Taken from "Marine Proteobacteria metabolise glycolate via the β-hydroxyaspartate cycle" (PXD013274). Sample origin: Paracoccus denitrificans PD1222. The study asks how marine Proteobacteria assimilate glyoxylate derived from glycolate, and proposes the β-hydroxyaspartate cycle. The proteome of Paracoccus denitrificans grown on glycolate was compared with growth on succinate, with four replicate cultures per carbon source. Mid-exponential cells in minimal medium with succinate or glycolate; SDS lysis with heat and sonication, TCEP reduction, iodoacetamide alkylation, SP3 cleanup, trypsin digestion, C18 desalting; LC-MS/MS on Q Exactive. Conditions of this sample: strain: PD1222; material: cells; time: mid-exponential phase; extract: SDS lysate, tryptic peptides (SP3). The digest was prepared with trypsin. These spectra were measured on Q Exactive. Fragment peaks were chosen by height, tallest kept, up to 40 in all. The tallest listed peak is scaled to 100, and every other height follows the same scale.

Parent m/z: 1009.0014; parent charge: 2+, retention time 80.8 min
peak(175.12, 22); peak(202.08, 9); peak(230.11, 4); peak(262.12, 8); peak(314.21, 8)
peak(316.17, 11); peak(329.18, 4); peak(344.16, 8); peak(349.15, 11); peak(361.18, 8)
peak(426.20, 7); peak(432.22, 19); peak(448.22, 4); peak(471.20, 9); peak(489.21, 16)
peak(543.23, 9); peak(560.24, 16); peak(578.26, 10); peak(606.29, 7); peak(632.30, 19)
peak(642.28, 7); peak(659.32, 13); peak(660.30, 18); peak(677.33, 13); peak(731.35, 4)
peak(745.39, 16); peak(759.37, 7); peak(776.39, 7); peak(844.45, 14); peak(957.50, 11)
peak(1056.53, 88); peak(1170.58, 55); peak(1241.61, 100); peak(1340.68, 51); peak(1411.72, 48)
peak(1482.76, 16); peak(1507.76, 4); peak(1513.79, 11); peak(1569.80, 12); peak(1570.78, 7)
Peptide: VSFNSAAVANPDVIAEAADR (favoured) / VSFNSAAVANPDVLAEAADR (outside chance)
Assignments for the leading candidate:
175.12 → y1
361.18 → y3
432.22 → y4
632.30 → y6
745.39 → y7
844.45 → y8
1056.53 → y10
1170.58 → y11
1241.61 → y12
1340.68 → y13
1411.72 → y14
1482.76 → y15
1569.80 → y16
448.22 → b4
606.29 → b6
677.33 → b7
776.39 → b8
344.16 → y3-17
316.17 → b3-18
659.32 → b7-18
660.30 → b7-17
759.37 → b8-17
202.08 → NS internal
230.11 → SAA internal
262.12 → FN internal
329.18 → SAAV internal
349.15 → SFN internal
426.20 → NPDV internal